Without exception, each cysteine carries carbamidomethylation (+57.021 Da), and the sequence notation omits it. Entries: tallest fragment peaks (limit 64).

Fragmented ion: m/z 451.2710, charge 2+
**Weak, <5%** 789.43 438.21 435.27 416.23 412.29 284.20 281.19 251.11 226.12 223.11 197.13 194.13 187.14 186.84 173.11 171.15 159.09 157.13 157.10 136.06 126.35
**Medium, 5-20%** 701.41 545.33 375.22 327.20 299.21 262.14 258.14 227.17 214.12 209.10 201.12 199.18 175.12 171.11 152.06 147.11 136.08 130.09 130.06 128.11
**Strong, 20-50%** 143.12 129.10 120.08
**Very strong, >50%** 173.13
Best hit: TVGVGILDK
ID confidence: very high
Molecular formula: C40H72N10O13
Calculated monoisotopic mass: 900.5280 Da
Matched intensity: 64%
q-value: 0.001
Protein's organism: Proteus mirabilis
Measured neutral mass: 900.527 Da
Residues the ladder does not order: T1-V2, G5-I6
Explained peaks: 129.10 [y1-H2O]; 130.09 [y1-NH3]; 143.12 [int. GI-CO]; 147.11 [y1]; 157.10 [int. VG]; 171.11 [int. GI]; 173.13 [a2]; 199.18 [int. IL-CO]; 201.12 [b2]; 214.12 [int. GVG]; 227.17 [int. IL]; 258.14 [b3]; 262.14 [y2]; 284.20 [int. GIL]; 327.20 [int. GVGI]; 375.22 [y3]; 545.33 [y5]; 701.41 [y7]

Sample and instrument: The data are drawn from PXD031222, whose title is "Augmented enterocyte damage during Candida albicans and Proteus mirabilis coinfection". The study's record names Candida albicans and Proteus mirabilis HI4320. The sample: strain: HI4320; medium: KBM cell culture medium; treatment: none (unconditioned medium); time: 5 h. Digestion protease: trypsin. Source instrument: Q Exactive HF.